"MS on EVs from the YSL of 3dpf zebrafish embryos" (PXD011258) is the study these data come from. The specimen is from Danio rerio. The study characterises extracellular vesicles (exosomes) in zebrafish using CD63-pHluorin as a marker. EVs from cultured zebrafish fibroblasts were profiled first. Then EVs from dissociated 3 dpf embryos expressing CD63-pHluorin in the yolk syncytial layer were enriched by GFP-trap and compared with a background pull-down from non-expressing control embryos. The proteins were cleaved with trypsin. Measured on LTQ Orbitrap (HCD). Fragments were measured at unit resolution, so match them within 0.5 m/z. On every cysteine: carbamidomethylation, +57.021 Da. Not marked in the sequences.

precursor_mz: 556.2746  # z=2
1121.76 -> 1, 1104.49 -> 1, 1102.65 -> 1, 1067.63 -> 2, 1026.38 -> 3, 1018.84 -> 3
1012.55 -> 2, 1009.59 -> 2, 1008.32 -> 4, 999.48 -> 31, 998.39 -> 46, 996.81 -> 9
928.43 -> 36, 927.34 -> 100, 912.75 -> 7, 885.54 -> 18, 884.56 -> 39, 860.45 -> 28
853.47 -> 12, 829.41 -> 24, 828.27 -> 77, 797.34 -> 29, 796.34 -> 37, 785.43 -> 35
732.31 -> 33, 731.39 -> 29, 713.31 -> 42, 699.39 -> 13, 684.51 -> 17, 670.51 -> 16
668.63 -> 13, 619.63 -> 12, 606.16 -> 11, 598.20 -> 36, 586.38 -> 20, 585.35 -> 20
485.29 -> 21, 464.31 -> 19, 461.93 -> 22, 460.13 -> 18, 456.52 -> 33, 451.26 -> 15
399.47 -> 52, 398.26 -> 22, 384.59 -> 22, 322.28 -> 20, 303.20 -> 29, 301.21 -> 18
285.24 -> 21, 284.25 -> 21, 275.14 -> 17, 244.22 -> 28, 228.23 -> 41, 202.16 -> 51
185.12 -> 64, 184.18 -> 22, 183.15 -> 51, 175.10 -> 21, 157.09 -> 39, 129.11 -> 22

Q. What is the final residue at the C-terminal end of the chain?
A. Arginine (R).

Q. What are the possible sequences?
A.
1. LAVDDFEFR, probability 0.99

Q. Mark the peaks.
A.
ion	m/z
a2+	157.09
y1+	175.10
b2+	185.12
b3+	284.25
y2+	322.28
y3+	451.26
y7++	464.31
y4+	598.20
y5+	713.31
y6+	828.27
y6+ isotope	829.41
y7+	927.34
y7+ isotope	928.43
y8+	998.39
y8+ isotope	999.48

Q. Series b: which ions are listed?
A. b2 and b3.

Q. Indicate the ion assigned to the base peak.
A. m/z 927.34: y7+, the last 7 residues (VDDFEFR), charge 1+.

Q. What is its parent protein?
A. Importin-11 (ipo11, A0A286Y8U4), residues 541 to 549.